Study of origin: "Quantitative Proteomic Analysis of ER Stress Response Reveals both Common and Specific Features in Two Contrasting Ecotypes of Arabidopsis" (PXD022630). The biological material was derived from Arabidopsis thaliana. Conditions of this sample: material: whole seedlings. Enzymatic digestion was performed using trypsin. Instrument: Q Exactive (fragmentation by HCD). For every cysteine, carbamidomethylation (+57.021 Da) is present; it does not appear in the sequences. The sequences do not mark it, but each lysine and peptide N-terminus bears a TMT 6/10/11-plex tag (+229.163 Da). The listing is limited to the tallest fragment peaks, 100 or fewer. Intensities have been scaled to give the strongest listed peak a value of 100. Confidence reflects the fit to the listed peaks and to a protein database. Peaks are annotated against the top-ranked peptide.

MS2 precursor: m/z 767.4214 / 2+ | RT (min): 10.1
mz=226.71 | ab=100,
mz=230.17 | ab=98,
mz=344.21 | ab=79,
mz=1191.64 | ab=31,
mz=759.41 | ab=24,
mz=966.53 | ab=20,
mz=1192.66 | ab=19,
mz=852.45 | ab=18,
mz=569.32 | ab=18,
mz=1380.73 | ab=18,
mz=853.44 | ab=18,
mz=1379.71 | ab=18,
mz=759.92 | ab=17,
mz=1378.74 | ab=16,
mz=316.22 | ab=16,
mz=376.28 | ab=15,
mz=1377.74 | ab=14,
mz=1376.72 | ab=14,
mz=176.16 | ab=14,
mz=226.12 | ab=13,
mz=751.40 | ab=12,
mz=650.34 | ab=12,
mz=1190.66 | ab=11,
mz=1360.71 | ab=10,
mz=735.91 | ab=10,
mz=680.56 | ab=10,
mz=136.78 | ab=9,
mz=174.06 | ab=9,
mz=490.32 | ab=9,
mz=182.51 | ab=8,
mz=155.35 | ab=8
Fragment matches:
mz,ion
230.17,tag ion
316.22,a1
344.21,b1
376.28,y1
490.32,y2
569.32,b3
650.34,y3
751.40,y4
852.45,y5
853.44,y5 isotope
1190.66,y8
Candidate: NPQLTTCNK 0.99
PTMs: only the fixed ones
Calculated monoisotopic mass: 1532.8387 Da
Mass error: -6.8 ppm
Matched intensity: 44%
Precursor neutral mass: 1532.828 Da
Stretches of unproven order: P2-Q3